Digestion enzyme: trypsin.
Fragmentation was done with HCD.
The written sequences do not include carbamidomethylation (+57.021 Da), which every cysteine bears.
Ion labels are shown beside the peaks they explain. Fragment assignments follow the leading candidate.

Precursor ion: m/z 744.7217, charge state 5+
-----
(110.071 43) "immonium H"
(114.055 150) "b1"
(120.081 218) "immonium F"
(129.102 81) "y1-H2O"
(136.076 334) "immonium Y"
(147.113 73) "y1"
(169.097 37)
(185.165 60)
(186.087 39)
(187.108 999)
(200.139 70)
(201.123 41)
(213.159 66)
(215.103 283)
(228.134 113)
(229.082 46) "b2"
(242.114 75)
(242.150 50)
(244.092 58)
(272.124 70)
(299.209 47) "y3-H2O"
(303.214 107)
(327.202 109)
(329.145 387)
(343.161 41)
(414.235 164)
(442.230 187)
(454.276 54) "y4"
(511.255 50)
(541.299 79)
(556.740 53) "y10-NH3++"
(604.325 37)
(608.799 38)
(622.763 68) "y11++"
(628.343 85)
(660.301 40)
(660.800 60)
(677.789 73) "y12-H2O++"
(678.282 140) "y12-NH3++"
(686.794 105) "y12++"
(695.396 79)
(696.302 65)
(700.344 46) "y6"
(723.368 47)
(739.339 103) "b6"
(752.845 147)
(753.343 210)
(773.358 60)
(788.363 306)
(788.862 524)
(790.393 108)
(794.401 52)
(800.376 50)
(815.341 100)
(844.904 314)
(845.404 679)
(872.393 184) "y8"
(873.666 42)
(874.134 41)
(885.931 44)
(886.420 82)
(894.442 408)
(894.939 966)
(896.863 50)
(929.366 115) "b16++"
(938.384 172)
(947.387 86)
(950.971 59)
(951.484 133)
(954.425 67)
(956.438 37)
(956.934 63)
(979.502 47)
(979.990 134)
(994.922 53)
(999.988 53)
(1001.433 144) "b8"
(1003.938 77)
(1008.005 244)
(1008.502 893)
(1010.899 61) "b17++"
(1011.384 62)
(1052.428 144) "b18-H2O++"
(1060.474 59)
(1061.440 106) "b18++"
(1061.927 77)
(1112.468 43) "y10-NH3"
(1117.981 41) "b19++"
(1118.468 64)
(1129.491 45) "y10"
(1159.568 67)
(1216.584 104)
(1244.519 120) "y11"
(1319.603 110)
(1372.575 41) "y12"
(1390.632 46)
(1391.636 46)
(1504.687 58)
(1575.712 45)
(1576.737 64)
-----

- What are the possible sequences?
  {"[+42.0106]-ADPRQEFDTMEDHAGDYTLLQDQEGDMDHGLK": 0.99}

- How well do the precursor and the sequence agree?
  Compared with the calculated m/z (744.7230), the error amounts to -1.8 ppm.

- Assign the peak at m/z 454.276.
  That's y4 at m/z 454.276, in other words the last 4 residues (HGLK), charge 1+.

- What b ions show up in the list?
  b1, b2, b6, b8, b16, b17, b18 and b19.